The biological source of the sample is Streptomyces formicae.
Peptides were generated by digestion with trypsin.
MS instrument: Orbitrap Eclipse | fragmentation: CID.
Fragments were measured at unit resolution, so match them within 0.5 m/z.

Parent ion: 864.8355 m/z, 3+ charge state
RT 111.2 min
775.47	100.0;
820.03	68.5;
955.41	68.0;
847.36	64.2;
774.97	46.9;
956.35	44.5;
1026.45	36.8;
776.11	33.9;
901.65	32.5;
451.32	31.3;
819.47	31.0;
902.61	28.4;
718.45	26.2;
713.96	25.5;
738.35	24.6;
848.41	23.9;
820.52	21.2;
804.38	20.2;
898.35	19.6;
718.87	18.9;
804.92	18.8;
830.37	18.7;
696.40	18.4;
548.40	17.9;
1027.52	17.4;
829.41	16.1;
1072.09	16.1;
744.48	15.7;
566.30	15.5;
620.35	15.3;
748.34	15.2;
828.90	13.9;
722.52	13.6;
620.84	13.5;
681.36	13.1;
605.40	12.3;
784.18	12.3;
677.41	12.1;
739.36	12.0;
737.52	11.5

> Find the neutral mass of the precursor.
Result 2591.485 Da; calc: (m/z − 1.00728) × 3.

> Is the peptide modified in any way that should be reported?
Yes, the peptide is modified: a TMTpro tag on the N-terminus, carbamidomethylation on C16 and a TMTpro tag on K20.

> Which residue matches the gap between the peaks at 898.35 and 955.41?
The gap equals 57.06 and corresponds to glycine (G), which has a residue mass of 57.02.

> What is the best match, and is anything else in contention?
[TMTpro]-SLLLAVPAGLLTLAGC[Carbamidomethyl]GDDK[TMTpro], probability 99%

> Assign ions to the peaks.
451.32: y1
566.30: y2
620.35: b10(2+)
677.41: y10(2+) or b11(2+)
681.36: y3
718.45: b12-H2O(2+)
738.35: y4
739.36: y4 M+1
774.97: b13-H2O(2+)
784.18: b13(2+)
819.47: b14(2+)
898.35: y5
901.65: b6
955.41: y6
956.35: y6 M+1
1026.45: y7
1027.52: y7 M+1